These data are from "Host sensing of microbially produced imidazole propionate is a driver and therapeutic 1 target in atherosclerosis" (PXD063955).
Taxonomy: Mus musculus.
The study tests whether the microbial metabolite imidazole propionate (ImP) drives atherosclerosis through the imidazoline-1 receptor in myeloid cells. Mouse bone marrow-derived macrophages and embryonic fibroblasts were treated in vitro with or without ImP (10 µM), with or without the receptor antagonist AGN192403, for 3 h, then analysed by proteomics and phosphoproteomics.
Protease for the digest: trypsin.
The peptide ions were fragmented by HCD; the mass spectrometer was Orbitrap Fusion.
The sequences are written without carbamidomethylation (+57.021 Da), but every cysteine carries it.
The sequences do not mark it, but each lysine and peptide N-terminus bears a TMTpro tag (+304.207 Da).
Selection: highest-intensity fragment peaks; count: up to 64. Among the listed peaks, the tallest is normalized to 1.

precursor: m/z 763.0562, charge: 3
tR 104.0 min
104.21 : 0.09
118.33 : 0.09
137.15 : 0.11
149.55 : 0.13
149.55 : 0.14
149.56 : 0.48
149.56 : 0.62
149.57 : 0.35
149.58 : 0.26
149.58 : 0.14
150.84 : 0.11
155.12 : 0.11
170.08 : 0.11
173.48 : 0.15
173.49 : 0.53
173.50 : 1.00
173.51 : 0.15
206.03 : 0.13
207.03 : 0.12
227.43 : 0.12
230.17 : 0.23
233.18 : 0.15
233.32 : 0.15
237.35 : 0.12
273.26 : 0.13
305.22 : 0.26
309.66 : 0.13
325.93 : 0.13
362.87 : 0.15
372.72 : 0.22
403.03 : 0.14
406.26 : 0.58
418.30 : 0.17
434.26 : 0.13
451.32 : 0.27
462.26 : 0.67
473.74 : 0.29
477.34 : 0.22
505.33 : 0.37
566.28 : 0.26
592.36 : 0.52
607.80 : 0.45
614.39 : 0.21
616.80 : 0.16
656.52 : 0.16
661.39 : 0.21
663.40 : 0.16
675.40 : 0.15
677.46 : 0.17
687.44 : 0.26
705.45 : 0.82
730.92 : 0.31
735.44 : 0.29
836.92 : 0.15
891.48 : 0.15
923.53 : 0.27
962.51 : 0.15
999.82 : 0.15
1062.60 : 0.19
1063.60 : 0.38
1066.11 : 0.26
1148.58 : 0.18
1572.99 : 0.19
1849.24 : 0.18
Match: EVQTEAADSEPPDYK
Conf.: 99%
Chemical formula: C87[13C]14H157N19[15N]4O36
Calculated monoisotopic mass: 2286.1513 Da
Matched intensity: 22%
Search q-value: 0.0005
Source protein: Filamin A-interacting protein 1-like (Filip1l, Q6P6L0)
Residues: 797-811
Species: Mus musculus
Precursor neutral mass: 2286.147 Da
Order not fixed by the main ion series: V2-Q3, T4-E5, A7-D8, S9-E10, P11-D13
Peak identities: 451.32 y1 | 614.39 y2 | 923.53 y5 | 462.26 y5(2+) | 434.26 b1 | 661.39 b3 | 891.48 b5 | 962.51 b6 | 1148.58 b8 | 406.26 a1 | 505.33 a2 | 305.22 tag ion